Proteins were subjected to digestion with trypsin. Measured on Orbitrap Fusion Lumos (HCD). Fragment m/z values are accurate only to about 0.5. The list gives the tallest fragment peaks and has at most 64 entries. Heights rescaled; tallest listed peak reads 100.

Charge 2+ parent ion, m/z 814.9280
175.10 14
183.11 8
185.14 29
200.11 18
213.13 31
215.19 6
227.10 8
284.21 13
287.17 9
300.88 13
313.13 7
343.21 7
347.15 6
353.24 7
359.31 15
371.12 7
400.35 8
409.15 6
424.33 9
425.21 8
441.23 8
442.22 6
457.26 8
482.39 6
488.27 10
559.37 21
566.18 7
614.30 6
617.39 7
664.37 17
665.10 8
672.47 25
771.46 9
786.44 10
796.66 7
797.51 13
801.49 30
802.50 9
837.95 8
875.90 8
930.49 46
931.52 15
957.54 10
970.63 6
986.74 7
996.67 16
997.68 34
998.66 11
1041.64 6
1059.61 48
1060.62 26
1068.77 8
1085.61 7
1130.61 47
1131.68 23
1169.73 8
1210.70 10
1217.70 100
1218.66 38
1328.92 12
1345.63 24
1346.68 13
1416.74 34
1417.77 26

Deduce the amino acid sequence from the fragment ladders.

A precursor at m/z 814.9280 with charge 2+ means a neutral mass of 1627.841 Da.

y ions: C-terminus first, starting mass water plus a proton (19.018):
y1 175.10: +156.08 = R
y3 359.31: +184.21 = a gap, perhaps A + L/I, or P + S
y4 488.27: +128.96 = E
y5 559.37: +71.10 = A
y6 672.47: +113.10 = L/I
y7 801.49: +129.02 = E
y8 930.49: +129.00 = E
y9 1059.61: +129.12 = E
y10 1130.61: +71.00 = A
y11 1217.70: +87.09 = S
y12 1345.63: +127.93 = K/Q
y13 1416.74: +71.11 = A
Between the last y ion and the whole peptide (MH+): 212.11 = a gap, perhaps D + P, or L/I + V

From a start of one proton (1.007), the b ions read from the N-terminal end:
b2 213.13: +212.12 = a gap, perhaps D + P, or L/I + V
b3 284.21: +71.08 = A
b(n) 957.54: +673.33 = unidentified residues

Result: [212.12]A(K/Q)SAEEELAE[184.21]R, incomplete where a mass is shown. L stands for leucine or isoleucine, which have the same mass.

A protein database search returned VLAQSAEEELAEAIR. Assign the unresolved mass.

- VL: calculated 212.152, observed 212.12
- AI: calculated 184.121, observed 184.21
Peptide mass: 1627.842 Da (calculated).

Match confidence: 99%
Matched peaks:
mz,ion
175.10,y1
359.31,y3
488.27,y4
559.37,y5
672.47,y6
801.49,y7
930.49,y8
1059.61,y9
1130.61,y10
1217.70,y11
1345.63,y12
1416.74,y13
213.13,b2
284.21,b3
957.54,b9
1041.64,y9-H2O
664.37,y12-H2O++
482.39,b5-NH3
185.14,a2
802.50,y7 isotope
931.52,y8 isotope
1060.62,y9 isotope
1131.68,y10 isotope
1218.66,y11 isotope
1346.68,y12 isotope
1417.77,y13 isotope